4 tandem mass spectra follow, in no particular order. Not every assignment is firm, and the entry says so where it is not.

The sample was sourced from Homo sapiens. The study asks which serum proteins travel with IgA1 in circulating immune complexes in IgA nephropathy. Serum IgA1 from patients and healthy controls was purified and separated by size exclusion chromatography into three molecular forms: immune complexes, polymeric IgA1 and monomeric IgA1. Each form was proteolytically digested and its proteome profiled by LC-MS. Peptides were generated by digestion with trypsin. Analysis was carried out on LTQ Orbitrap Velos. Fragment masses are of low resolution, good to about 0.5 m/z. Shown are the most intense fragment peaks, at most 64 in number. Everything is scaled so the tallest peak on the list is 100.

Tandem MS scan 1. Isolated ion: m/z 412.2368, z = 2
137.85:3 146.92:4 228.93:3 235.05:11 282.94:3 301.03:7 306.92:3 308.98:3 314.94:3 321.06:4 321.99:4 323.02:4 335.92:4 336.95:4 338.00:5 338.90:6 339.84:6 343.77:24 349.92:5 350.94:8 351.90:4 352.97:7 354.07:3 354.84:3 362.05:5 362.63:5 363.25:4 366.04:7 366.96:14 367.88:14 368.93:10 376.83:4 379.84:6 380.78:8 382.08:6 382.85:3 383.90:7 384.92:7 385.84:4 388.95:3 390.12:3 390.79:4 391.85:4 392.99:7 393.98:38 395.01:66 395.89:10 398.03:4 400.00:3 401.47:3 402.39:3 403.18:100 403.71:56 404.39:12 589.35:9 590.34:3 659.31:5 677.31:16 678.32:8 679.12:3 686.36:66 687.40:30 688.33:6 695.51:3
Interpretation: HTLPEVK
Est. probability: 0.30
Next best: something unlisted, 0.70
Marked peaks: {"686.36": "y6", "343.77": "y6++", "677.31": "b6", "659.31": "b6-H2O", "403.18": "parent-H2O++", "678.32": "b6 iso1", "687.40": "y6 iso1"}

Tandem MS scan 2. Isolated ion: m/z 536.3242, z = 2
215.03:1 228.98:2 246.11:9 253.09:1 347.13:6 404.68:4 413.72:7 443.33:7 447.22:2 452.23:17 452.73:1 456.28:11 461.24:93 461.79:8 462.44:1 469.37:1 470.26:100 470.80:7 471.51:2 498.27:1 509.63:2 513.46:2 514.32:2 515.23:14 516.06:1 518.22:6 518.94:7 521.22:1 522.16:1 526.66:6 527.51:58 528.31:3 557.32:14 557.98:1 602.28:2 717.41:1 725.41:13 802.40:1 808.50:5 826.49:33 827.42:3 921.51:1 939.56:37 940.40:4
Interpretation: no peptide assigned

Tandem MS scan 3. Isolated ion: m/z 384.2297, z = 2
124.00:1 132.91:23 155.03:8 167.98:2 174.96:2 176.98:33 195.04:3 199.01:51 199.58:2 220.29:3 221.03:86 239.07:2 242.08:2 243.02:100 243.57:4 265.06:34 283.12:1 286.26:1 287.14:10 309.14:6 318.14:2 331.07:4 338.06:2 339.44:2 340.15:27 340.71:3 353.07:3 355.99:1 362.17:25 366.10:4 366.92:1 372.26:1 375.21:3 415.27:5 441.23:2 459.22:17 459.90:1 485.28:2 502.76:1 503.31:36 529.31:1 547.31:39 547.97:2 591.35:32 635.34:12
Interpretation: no reliable match

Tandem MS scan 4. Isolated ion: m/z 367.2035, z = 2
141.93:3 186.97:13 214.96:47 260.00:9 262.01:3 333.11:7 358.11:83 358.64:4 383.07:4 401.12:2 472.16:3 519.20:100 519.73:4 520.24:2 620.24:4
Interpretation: unknown